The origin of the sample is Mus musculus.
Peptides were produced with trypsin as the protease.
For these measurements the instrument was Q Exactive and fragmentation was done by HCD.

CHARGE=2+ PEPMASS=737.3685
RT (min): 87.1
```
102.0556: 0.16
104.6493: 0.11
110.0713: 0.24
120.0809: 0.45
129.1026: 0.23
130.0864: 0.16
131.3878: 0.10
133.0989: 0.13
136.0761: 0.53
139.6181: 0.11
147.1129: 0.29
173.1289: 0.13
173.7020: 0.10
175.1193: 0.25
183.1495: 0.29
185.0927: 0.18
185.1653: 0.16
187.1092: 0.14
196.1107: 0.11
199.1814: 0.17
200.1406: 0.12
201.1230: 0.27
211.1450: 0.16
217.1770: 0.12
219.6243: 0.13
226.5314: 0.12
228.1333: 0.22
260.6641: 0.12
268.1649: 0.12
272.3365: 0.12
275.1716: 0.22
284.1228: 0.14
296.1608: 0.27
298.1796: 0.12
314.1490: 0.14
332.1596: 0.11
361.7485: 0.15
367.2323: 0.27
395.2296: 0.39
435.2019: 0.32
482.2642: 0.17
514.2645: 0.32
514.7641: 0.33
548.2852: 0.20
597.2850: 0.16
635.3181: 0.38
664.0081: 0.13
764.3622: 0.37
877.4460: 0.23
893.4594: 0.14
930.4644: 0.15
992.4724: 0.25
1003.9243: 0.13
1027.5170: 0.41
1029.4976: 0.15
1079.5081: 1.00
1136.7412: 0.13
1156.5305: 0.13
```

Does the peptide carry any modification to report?
Yes, namely cyclisation to pyroglutamate on the N-terminus and carbamidomethylation on C11.

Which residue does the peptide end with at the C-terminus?
K = lysine.

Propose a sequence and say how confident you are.
[Gln->pyro-Glu]-QALVSDLESIC[Carbamidomethyl]GAK
How sure: 99%

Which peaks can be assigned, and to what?
Imm-E at 102.06, y1-H2O at 129.10, y1-NH3 at 130.09, y1 at 147.11, y2-H2O at 200.14, y2-NH3 at 201.12, a3 at 268.16, y3 at 275.17, b3 at 296.16, a4 at 367.23, b4 at 395.23, y4 at 435.20, b5 at 482.26, y5 at 548.29, b6 at 597.29, y6 at 635.32, y7 at 764.36, y8 at 877.45, y9 at 992.47, y10 at 1079.51

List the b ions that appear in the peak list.
b3, b4, b5 and b6.

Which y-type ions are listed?
y1, y3, y4, y5, y6, y7, y8, y9 and y10.